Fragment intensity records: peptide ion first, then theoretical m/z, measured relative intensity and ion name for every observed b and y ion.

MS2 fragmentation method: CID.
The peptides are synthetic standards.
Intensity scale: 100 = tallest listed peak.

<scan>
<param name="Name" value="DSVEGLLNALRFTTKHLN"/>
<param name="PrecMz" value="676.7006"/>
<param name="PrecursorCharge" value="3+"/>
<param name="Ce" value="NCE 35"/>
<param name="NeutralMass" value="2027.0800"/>
<mass_to_charge>1645.891 1540.896 1517.796 1427.812 1416.748 1315.700 1314.728 1200.685 1168.632 1129.648 1016.564 1012.531 957.034 948.521 899.447 891.979 863.984 860.462 828.410 823.449 799.462 770.952 759.402 714.410 714.367 713.394 708.878 657.867 612.346 601.283 600.846 584.820 565.327 511.299 508.785 488.199 431.177 430.735 383.204 357.201 306.677 302.135 256.153 246.145 203.066 192.106</mass_to_charge>
<intensity>1 1 1 1 1 1 1 1 1 1 1 2 1 10 4 12 96 9 1 1 100 12 1 43 43 4 2 22 9 15 5 6 15 3 8 2 9 1 7 1 1 5 5 1 2 1</intensity>
<annotation>"b15" "y13" "b14" "y12" "b13" "b12" "y11" "y10" "b11" "y9" "y8" "b10" "y17²⁺" "b17²⁺" "b9" "b16²⁺" "y15²⁺" "y7" "b8" "b15²⁺" "y14²⁺" "y13²⁺" "b14²⁺" "y12²⁺" "b7" "y6" "b13²⁺" "y11²⁺" "y5" "b6" "y10²⁺" "b11²⁺" "y9²⁺" "y4" "y8²⁺" "b5" "b4" "y7²⁺" "y3" "y6²⁺" "y5²⁺" "b3" "y4²⁺" "y2" "b2" "y3²⁺"</annotation>
</scan>

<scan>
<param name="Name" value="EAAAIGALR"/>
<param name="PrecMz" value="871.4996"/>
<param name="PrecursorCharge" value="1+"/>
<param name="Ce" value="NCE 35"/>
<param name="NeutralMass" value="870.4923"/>
<mass_to_charge>742.457 697.388 671.420 600.383 584.304 529.346 513.267 456.245 416.262 359.240 343.161 288.203 272.124</mass_to_charge>
<intensity>100 3 8 7 16 8 7 3 6 2 8 2 5</intensity>
<annotation>"y8" "b8" "y7" "y6" "b7" "y5" "b6" "b5" "y4" "y3" "b4" "y2" "b3"</annotation>
</scan>

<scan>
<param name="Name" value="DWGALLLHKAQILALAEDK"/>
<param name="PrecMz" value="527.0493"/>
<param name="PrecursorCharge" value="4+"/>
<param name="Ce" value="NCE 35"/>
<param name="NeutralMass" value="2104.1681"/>
<mass_to_charge>1071.604 1034.578 1000.567 995.578 922.525 906.483 874.027 872.509 858.004 838.509 822.485 781.967 769.424 765.943 759.425 730.425 725.425 673.883 668.883 664.054 656.340 653.695 646.341 617.341 615.352 602.028 600.353 575.304 572.338 559.342 553.311 548.659 543.256 536.306 521.647 510.965 487.286 462.219 453.745 449.591 446.258 436.758 430.172 411.896 400.571 391.182 380.216 369.210 359.135 323.674 302.114 288.155 262.140 231.613 196.095</mass_to_charge>
<intensity>1 1 1 1 1 1 1 2 6 1 12 7 1 36 7 9 16 14 17 7 3 13 82 2 18 26 4 23 6 16 1 9 3 1 1 20 26 38 1 4 5 1 4 2 1 7 2 1 4 5 100 10 16 2 1</intensity>
<annotation>"y10" "b9" "y9" "y18²⁺" "b17²⁺" "b8" "y16²⁺" "y8" "b16²⁺" "y15²⁺" "b15²⁺" "y14²⁺" "b7" "b14²⁺" "y7" "b13²⁺" "y13²⁺" "b12²⁺" "y12²⁺" "y18³⁺" "b6" "b18³⁺" "y6" "b11²⁺" "b17³⁺" "y17³⁺" "y11²⁺" "y5" "b16³⁺" "y15³⁺" "b10²⁺" "b15³⁺" "b5" "y10²⁺" "y14³⁺" "b14³⁺" "b13³⁺" "y4" "b8²⁺" "b12³⁺" "y12³⁺" "y8²⁺" "b4" "b11³⁺" "y11³⁺" "y3" "y7²⁺" "b10³⁺" "b3" "y6²⁺" "b2" "y5²⁺" "y2" "y4²⁺" "y3²⁺"</annotation>
</scan>

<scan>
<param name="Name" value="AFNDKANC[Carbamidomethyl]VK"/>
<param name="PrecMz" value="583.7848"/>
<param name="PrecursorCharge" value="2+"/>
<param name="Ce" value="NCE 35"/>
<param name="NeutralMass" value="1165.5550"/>
<mass_to_charge>1095.525 1020.457 948.457 921.388 834.414 761.358 719.387 647.315 591.292 548.266 520.255 510.732 474.732 461.198 448.183 417.711 406.212 381.182 360.197 333.156 324.161 296.150 246.181 219.113</mass_to_charge>
<intensity>1 33 53 18 40 10 63 16 56 36 35 7 100 7 33 9 19 3 7 7 1 3 5 16</intensity>
<annotation>"y9" "b9" "y8" "b8" "y7" "b7" "y6" "b6" "y5" "y9²⁺" "y4" "b9²⁺" "y8²⁺" "b8²⁺" "b4" "y7²⁺" "y3" "b7²⁺" "y6²⁺" "b3" "b6²⁺" "y5²⁺" "y2" "b2"</annotation>
</scan>

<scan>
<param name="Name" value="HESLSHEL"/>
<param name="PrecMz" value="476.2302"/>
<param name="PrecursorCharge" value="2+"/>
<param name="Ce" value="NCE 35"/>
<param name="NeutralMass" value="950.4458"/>
<mass_to_charge>820.358 814.394 691.316 685.352 598.320 554.257 485.235 467.225 410.683 407.701 398.203 354.141 346.162 299.663 267.109 261.145 243.121 234.116</mass_to_charge>
<intensity>1 8 11 20 2 10 2 20 100 1 4 2 29 1 14 2 12 1</intensity>
<annotation>"b7" "y7" "b6" "y6" "y5" "b5" "y4" "b4" "b7²⁺" "y7²⁺" "y3" "b3" "b6²⁺" "y5²⁺" "b2" "y2" "y4²⁺" "b4²⁺"</annotation>
</scan>

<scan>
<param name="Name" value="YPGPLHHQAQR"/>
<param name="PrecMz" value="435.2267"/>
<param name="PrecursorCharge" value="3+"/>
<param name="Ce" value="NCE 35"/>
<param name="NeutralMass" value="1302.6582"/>
<mass_to_charge>889.475 802.399 776.391 665.341 639.332 570.805 565.281 528.282 522.278 502.273 501.251 493.768 465.733 445.241 415.198 401.703 388.699 374.215 333.174 320.170 318.145 303.178 261.123 251.640 187.611 175.119 152.092</mass_to_charge>
<intensity>1 1 1 5 3 100 2 2 76 9 1 17 3 2 1 7 7 4 1 18 2 2 8 1 1 2 1</intensity>
<annotation>"y7" "b7" "y6" "b6" "y5" "y10²⁺" "b10²⁺" "b5" "y9²⁺" "y4" "b9²⁺" "y8²⁺" "b8²⁺" "y7²⁺" "b4" "b7²⁺" "y6²⁺" "y3" "b6²⁺" "y5²⁺" "b3" "y2" "b2" "y4²⁺" "y3²⁺" "y1" "y2²⁺"</annotation>
</scan>

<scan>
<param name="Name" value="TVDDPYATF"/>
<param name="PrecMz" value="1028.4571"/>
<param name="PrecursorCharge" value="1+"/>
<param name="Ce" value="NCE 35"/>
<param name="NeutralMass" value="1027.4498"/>
<mass_to_charge>863.378 828.341 762.330 713.314 691.293 598.287 528.230 501.234 431.177</mass_to_charge>
<intensity>100 9 74 6 17 33 1 1 1</intensity>
<annotation>"b8" "y7" "b7" "y6" "b6" "y5" "b5" "y4" "b4"</annotation>
</scan>